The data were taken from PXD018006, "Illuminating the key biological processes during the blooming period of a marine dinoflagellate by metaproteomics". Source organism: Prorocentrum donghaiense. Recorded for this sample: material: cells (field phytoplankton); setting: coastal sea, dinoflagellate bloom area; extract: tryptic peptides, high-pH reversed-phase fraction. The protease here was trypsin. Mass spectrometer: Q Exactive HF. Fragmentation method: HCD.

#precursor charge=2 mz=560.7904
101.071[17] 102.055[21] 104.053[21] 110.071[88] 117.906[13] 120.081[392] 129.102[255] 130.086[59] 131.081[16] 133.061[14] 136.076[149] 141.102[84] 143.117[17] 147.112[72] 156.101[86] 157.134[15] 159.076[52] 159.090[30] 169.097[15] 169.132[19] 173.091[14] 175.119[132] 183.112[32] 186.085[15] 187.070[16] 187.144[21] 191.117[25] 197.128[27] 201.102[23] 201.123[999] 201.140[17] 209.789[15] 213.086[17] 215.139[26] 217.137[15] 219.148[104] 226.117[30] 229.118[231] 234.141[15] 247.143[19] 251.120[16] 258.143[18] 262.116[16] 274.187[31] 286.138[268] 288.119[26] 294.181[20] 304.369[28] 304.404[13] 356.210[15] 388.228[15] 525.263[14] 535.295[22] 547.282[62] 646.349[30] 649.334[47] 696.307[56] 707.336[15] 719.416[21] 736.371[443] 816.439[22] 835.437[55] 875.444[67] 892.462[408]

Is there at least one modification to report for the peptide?
The answer is no.

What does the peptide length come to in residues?
It contains 10 residues.

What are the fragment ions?
201.123 = a2; 736.371 = y6; 892.462 = y8; 120.081 = imm(F); 286.138 = b3; 229.118 = b2; 175.119 = y1; 875.444 = y8-NH3; 835.437 = y7; 649.334 = y5; 274.187 = y2; 535.295 = y4; 258.143 = a3; 262.116 = int. NF; 388.228 = y3

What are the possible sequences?
DIGVSNFNVR, probability 99%

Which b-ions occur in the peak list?
b2 and b3.

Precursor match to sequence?
m/z calculated: 560.7909. Resulting error: -0.9 ppm.

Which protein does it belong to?
NADP-dependent oxidoreductase domain-containing protein (PCOR1329_LOCUS60127, A0ABN9VT87, Prorocentrum cordatum), residues 185 to 194.